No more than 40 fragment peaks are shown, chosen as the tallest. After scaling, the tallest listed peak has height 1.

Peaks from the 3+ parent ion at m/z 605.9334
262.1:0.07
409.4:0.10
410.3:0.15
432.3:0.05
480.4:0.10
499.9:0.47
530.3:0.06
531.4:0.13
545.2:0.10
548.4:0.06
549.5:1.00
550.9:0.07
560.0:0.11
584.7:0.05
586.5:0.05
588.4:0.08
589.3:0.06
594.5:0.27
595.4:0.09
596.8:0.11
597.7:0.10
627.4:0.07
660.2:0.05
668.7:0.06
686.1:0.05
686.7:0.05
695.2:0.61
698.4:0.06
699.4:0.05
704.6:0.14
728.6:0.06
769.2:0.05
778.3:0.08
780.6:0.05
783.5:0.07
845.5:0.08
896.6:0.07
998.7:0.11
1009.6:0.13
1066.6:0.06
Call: EQGIN[Deamidated]GQNEM[Oxidation]AFAFDK (0.75) / EQGINGQN[Deamidated]EM[Oxidation]AFAFDK (0.15) / EQGINGQ[Deamidated]NEM[Oxidation]AFAFDK (0.10)
Positional isomers that this scan does not fully resolve.
Measured neutral mass: 1814.778 Da
Fragment assignments, taking the likeliest candidate: 262.1 is y2, 409.4 is y3, 410.3 is b4-H2O, 480.4 is y4, 545.2 is y9(2+), 550.9 is b10-H2O(2+), 560.0 is b10(2+), 586.5 is b11-H2O(2+), 627.4 is y5, 686.1 is y12-H2O(2+), 695.2 is y12(2+), 698.4 is y6, 704.6 is b13(2+), 728.6 is b7, 778.3 is b14(2+), 845.5 is y7

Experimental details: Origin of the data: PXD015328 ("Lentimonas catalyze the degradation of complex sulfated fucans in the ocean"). Conditions of this sample: organism: Lentimonas sp; material: cells; extract: soluble proteins, in-gel tryptic digest. Digest: trypsin. MS/MS on LTQ Orbitrap, fragmentation by CID. The fragment scans are low resolution (about ±0.5 m/z).